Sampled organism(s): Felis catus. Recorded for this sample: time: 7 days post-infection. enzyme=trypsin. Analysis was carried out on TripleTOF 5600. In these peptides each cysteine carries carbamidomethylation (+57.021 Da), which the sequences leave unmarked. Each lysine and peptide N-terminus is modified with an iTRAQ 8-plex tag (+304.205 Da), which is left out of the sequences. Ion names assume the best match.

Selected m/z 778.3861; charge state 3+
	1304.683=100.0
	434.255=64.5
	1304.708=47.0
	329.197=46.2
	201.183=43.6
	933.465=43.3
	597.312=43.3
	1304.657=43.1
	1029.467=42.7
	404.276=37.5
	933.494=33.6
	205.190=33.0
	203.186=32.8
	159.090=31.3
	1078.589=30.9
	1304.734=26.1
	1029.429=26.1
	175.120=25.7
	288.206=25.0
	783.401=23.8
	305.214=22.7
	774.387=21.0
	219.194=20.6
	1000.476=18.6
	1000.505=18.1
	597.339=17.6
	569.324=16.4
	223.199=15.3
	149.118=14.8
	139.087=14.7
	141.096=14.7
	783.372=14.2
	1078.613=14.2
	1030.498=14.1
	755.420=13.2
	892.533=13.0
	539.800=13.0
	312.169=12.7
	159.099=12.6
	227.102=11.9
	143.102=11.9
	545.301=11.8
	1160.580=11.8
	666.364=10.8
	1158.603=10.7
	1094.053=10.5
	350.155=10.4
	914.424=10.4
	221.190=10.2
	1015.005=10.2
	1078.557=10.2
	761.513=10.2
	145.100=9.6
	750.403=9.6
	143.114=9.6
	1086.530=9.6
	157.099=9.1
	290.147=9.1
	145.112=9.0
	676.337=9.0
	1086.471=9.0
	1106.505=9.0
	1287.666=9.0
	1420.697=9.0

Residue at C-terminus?
Arginine, symbol R.

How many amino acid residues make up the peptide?
14 residues long.

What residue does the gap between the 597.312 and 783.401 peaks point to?
The interval measures 186.089 and matches tryptophan (W), residue mass 186.079.

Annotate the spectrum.
m/z 175.12: y1 +R
m/z 329.20: y3 +PG
m/z 892.53: y5 +MK
m/z 1078.59: y7 +GE
m/z 539.80: y7(2+)
m/z 1304.68: y9 +PE
m/z 434.26: b1 +E
m/z 597.31: b2 +Y
m/z 783.40: b3 +W
m/z 914.42: b4 +M
m/z 1029.47: b5 +D
m/z 312.17: y3-NH3
m/z 1287.67: y9-NH3
m/z 569.32: a2
m/z 159.09: imm(W)
m/z 305.21: whole tag

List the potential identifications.
EYWMDPEGEMKPGR (prob. 99%)

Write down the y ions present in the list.
y1, y3, y5, y7 and y9.

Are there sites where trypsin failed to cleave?
Zero missed sites.